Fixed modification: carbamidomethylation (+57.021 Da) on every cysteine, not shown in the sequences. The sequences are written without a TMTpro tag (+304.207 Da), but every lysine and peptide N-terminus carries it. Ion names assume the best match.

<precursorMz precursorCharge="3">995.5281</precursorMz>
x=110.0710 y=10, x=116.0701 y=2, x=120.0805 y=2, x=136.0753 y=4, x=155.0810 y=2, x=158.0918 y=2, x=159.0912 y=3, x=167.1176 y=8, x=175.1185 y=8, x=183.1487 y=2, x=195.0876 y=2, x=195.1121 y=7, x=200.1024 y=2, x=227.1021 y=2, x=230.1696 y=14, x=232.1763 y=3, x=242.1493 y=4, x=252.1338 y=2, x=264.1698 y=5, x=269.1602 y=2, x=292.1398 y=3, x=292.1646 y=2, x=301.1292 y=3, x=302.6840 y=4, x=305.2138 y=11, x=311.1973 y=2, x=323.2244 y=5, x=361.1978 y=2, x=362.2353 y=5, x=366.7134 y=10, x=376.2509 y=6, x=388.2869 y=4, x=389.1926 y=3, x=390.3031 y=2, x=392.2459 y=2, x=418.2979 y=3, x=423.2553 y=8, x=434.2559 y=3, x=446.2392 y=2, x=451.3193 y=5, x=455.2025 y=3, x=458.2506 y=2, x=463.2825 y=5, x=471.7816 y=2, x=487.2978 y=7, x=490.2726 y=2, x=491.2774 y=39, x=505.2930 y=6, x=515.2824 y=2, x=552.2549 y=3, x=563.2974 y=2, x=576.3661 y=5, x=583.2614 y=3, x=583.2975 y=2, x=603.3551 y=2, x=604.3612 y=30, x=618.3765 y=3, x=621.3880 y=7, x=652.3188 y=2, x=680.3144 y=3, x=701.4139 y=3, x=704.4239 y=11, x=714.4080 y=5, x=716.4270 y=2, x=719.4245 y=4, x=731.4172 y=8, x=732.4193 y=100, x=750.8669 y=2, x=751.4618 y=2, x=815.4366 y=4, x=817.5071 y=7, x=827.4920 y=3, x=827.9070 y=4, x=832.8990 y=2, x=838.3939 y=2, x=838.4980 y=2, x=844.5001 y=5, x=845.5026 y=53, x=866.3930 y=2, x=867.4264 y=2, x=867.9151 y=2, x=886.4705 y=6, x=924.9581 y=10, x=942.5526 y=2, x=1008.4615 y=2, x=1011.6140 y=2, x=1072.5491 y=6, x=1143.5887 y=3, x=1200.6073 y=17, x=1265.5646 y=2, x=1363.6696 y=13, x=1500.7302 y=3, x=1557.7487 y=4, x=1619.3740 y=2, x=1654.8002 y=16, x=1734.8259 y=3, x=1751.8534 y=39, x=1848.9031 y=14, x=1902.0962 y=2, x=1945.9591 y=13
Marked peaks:
| m/z | ion |
|---|---|
| 175.1185 | y1+ |
| 487.2978 | y4+ |
| 815.4366 | y7+ |
| 886.4705 | y8+ |
| 1072.5491 | y9+ |
| 1143.5887 | y10+ |
| 1200.6073 | y11+ |
| 1363.6696 | y12+ |
| 1500.7302 | y13+ |
| 750.8669 | y13++ |
| 1557.7487 | y14+ |
| 1654.8002 | y15+ |
| 827.9070 | y15++ |
| 1751.8534 | y16+ |
| 1848.9031 | y17+ |
| 924.9581 | y17++ |
| 1945.9591 | y18+ |
| 362.2353 | b1+ |
| 491.2774 | b2+ |
| 604.3612 | b3+ |
| 732.4193 | b4+ |
| 845.5026 | b5+ |
| 942.5526 | b6+ |
| 158.0918 | y1-NH3+ |
| 563.2974 | y10-H2O++ |
| 1734.8259 | y16-NH3+ |
| 867.4264 | y16-H2O++ |
| 867.9151 | y16-NH3++ |
| 714.4080 | b4-H2O+ |
| 827.4920 | b5-H2O+ |
| 463.2825 | a2+ |
| 576.3661 | a3+ |
| 704.4239 | a4+ |
| 817.5071 | a5+ |
| 155.0810 | internal-PG |
| 167.1176 | internal-PP-CO |
| 195.0876 | internal-GH |
| 195.1121 | internal-PP |
| 200.1024 | internal-AQ |
| 242.1493 | internal-LQ |
| 252.1338 | internal-PPG |
| 292.1398 | internal-PGH |
| 292.1646 | internal-PPP |
| 301.1292 | internal-HY |
| 389.1926 | internal-PPGH |
| 446.2392 | internal-PPPPG |
| 455.2025 | internal-PGHY |
| 552.2549 | internal-PPGHY |
| 583.2614 | internal-PGHYGA |
| 583.2975 | internal-PPPPGH |
| 110.0710 | immonium H |
| 136.0753 | immonium Y |
| 159.0912 | immonium W |
| 305.2138 | whole tag |
Top hit: GELQLPPPPPPGHYGAWAAQELQAR (99%)
Mods: only the fixed ones; Error: -0.1 ppm; Share of listed intensity explained: 77%; Bonds covered: 20 of 24; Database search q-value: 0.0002

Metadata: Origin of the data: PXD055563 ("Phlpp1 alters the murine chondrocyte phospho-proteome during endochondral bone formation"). Organism(s): Mus musculus. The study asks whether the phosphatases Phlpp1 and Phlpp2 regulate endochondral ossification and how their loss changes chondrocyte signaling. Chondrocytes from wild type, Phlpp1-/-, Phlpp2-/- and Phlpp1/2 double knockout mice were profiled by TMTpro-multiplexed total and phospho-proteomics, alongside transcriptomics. Sample conditions: material: chondrocytes; extract: total protein (unenriched); fraction: 03. Digestion: trypsin. Instrument used: Orbitrap Fusion Lumos.